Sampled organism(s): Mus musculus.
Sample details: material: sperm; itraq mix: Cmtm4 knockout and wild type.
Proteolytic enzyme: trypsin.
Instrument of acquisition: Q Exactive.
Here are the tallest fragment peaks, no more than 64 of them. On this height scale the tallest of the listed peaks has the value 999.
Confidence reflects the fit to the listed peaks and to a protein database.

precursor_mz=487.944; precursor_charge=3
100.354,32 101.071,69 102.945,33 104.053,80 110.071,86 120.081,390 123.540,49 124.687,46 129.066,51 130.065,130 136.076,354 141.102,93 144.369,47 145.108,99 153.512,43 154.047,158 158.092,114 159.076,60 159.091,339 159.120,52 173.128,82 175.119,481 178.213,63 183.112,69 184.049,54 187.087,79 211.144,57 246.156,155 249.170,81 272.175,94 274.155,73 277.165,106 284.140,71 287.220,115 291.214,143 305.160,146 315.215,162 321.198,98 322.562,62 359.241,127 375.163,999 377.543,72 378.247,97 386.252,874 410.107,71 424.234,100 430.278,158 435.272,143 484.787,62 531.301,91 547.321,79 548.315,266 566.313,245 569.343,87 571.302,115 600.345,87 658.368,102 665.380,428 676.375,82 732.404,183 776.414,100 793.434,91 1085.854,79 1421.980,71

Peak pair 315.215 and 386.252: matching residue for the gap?
Delta = 71.037; match: alanine (A) (residue mass 71.037).

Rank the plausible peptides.
[+144.1021]-GIAPWQVMLFR 99%

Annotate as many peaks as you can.
y(1) at 175.12; y(3) at 435.27; y(4) at 566.31; y(5) at 665.38; y(6) at 793.43; b(2) at 315.22; b(3) at 386.25; y(1)-NH3 at 158.09; y(2)-NH3 at 305.16; y(6)-NH3 at 776.41; a(2) at 287.22; imm. Q at 101.07; imm. M at 104.05; imm. F at 120.08; imm. W at 159.09; whole tag at 145.11

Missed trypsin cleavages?
Zero missed sites.

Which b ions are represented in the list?
b2 and b3.